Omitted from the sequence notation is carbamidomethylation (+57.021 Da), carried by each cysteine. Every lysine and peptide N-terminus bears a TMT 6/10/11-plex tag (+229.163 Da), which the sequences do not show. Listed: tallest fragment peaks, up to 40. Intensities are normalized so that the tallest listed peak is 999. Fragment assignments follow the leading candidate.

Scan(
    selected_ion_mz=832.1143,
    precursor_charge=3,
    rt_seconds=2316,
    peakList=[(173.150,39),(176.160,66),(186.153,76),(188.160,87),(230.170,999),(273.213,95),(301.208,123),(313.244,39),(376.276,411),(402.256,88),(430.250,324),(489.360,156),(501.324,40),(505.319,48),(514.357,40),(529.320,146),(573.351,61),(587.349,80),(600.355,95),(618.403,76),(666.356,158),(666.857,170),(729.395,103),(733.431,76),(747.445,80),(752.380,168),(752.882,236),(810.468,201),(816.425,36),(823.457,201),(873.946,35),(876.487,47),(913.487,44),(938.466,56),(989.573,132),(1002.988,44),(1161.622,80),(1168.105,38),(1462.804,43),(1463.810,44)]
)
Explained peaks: 376.28 y1, 489.36 y2, 618.40 y3, 747.45 y4, 876.49 y5, 989.57 y6, 1161.62 y8, 301.21 b1, 430.25 b2, 529.32 b3, 600.36 b4, 729.40 b5, 816.43 b6, 587.35 b7^2, 273.21 a1, 402.26 a2, 501.32 a3, 230.17 cleaved tag
Top hit: AEVAESKCGDLEEELK (prob. 99%)
Modified residues: only the fixed ones
Calculated monoisotopic mass: 2493.3241 Da
Mass error: -1.2 ppm
Cleavages seen: 14 of 15
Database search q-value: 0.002
Neutral mass: 2493.321 Da

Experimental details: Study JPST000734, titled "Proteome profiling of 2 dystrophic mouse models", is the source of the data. Sample origin: Mus musculus. Sample conditions: strain: C57BL/6 background; material: tibialis anterior muscle; health: mixed: healthy and Duchenne muscular dystrophy models; time: 80 weeks of age; multiplexed genotypes: wild type, mdx, mdx52 (3 mice each); fraction: IEF fraction 31. Protein cleavage by trypsin. Precursors were fragmented using HCD; instrument: Q Exactive.